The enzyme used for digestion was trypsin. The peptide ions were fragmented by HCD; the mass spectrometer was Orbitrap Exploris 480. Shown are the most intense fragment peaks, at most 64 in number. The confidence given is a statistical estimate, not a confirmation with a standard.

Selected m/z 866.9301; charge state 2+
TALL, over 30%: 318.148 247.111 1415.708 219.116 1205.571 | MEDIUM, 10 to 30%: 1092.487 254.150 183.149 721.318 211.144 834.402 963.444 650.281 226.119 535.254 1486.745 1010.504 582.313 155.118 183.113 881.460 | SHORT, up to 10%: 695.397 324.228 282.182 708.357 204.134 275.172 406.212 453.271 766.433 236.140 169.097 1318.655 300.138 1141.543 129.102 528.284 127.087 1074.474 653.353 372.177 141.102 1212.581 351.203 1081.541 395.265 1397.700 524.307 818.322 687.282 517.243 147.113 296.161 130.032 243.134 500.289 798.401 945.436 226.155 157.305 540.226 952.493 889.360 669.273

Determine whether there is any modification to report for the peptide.
Yes, this peptide has oxidation on M1.

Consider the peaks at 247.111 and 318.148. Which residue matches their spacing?
Measured gap 71.037 versus residue mass 71.037: a match to alanine (A).

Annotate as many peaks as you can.
129.102 y1-H2O
141.102 internal-AP-CO
147.113 y1
169.097 internal-AP
183.113 b2-CH4SO
183.149 internal-PI-CO
204.134 y2
211.144 internal-PI
219.116 a2
243.134 internal-IE
247.111 b2
254.150 b3-CH4SO
275.172 y3
282.182 internal-API
300.138 b3-H2O
318.148 b3
324.228 internal-PII
351.203 b4-CH4SO
372.177 internal-IEE
395.265 internal-APII
406.212 y4
453.271 internal-PIIE
500.289 a5
517.243 y5-H2O
528.284 b5
535.254 y5
582.313 internal-PIIEE
650.281 y6
695.397 internal-PIIEEL
708.357 y13 2+
721.318 y7
834.402 y8
945.436 y9-H2O
963.444 y9
1074.474 y10-H2O
1092.487 y10
1205.571 y11
1318.655 y12
1397.700 y13-H2O
1415.708 y13
1486.745 y14

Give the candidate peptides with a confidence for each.
M[Oxidation]VAPIIEELADEMAGK (prob. 99%)

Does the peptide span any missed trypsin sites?
Missed sites: 0.